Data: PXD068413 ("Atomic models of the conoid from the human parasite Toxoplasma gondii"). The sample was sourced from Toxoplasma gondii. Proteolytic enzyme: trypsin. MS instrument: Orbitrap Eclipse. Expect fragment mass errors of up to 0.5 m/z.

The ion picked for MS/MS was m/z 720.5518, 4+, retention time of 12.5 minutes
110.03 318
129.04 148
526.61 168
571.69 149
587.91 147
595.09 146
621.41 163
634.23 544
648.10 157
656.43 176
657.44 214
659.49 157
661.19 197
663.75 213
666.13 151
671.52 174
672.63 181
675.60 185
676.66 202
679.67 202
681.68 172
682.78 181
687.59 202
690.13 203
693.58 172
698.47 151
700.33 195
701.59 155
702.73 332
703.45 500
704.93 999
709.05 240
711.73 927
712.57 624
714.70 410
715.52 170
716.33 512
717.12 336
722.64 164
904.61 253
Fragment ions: 904.61 y8, 595.09 y10++, 634.23 b5, 659.49 b16+++, 526.61 b9++ or y9++, 716.33 p-H2O++++, 110.03 imm(H)
Peptide: HDEHDSHHGTNNFYHM[+15.9949]PSHHSPSR [low]
Neutral mass: 2878.178 Da